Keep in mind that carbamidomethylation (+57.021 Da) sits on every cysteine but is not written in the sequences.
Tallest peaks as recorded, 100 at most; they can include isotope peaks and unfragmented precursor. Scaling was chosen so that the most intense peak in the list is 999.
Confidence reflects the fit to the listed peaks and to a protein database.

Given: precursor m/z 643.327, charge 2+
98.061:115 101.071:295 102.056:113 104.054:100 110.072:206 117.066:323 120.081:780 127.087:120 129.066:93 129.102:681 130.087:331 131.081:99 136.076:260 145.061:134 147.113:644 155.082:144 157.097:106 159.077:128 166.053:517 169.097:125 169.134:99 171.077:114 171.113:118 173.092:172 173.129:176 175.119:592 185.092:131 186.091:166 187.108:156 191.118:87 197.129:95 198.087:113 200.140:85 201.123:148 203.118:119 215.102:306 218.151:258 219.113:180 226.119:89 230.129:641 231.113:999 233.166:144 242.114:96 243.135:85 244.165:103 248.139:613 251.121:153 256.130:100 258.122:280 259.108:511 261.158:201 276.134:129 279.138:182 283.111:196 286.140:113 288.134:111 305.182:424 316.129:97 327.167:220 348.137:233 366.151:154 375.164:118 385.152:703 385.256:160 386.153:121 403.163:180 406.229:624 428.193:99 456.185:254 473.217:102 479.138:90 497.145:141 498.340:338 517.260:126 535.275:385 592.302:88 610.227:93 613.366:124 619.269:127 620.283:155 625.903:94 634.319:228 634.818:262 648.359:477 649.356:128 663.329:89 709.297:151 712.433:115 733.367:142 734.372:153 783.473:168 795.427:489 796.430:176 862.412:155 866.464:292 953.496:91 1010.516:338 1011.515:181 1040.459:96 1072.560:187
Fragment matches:
120.081: Imm-F
129.102: y1-H2O
147.113: y1
406.229: y4
248.139: a2
259.108: b2-NH3
795.427: y7
648.359: y6
305.182: y3
535.275: y5
1010.516: y10
130.087: y1-NH3
101.071: a1
866.464: y8
258.122: b2-H2O
634.818: precursor-NH3++
218.151: y2
634.319: precursor-H2O++
1011.515: y10 13C
403.163: b4-NH3
796.430: y7 13C
620.283: b6-H2O
862.412: b8-H2O
201.123: y2-NH3
733.367: b7-H2O
276.134: b2
517.260: y5-H2O
102.056: Imm-E
473.217: b5-H2O
316.129: b3-NH3
953.496: y9
200.140: y2-H2O
Best candidate: QFGSAFLETSAK
Match confidence: secure
PTMs: none
Calculated mass: 1284.6350 Da
Explained intensity: 44%
Bond coverage: 10 of 11
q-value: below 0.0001
Species: Caenorhabditis elegans
Order taken from the database: Q1-F2

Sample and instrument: The study covers Caenorhabditis elegans and Homo sapiens. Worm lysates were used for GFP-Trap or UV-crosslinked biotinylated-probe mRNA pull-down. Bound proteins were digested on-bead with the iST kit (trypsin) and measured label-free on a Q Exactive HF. Cleaved with trypsin. Recorded with HCD fragmentation (instrument: Q Exactive HF).